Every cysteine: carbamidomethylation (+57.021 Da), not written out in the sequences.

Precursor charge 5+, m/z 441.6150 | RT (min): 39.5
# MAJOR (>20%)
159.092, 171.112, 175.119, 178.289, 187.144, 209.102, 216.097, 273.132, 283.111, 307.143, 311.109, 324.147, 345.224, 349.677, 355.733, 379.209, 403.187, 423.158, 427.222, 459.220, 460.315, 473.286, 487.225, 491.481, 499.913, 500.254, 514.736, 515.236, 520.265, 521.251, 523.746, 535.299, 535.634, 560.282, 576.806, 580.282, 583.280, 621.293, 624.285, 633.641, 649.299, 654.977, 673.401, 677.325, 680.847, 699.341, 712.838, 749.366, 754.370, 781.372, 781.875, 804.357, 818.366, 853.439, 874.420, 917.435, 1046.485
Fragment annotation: y17 3+ = 654.977; y14 3+ = 521.251; b15-H2O 2+ = 781.875; y13 2+ = 712.838; imm. W = 159.092; y14 2+ = 781.372; y2 = 307.143; y5 = 624.285; y7 = 818.366; y9 2+ = 523.746; int(TN) = 216.097; y13-CH4SO 2+ = 680.847; y15 3+ = 583.280; y9 = 1046.485; y8 = 917.435; int(GL) = 171.112; y12 2+ = 677.325; y8-CH4SO = 853.439; y9-NH3 2+ = 515.236; y7-CH4SO = 754.370; y16 3+ = 621.293; y10 2+ = 580.282; int(WH) = 324.147; b10-NH3 2+ = 514.736; y8 2+ = 459.220; int(HA) = 209.102; y8-CH4SO 2+ = 427.222; int(HAGH) = 403.187; int(AGHI) = 379.209; y15 2+ = 874.420
Shortlist:
- AGLTNWHAGHIEVGHGM(ox)ICK: 99%
PTMs: oxidation on M17; Explained intensity: 61%; Cleavages seen: 12 of 19; From protein: Histone-lysine N-methyltransferase Smyd1 (Smyd1, P97443); Neutral mass: 2203.039 Da; Residues the ladder does not order: A1-L3, G9-H10, G14-H15, G16-I18, C19-K20

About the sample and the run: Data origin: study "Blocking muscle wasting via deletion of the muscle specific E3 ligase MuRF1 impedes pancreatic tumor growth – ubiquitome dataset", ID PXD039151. The sample comes from Mus musculus. The study asks whether the muscle-specific E3 ubiquitin ligase MuRF1 is required for muscle wasting caused by pancreatic cancer. Wild-type and MuRF1 knockout mice received orthotopic KPC pancreatic tumor cells or saline (sham), and tibialis anterior muscles were collected over tumor progression. This dataset covers the ubiquitinome, measured on pooled muscle samples per group. Digest: trypsin. Fragmentation by HCD; spectra measured on Orbitrap Fusion Lumos.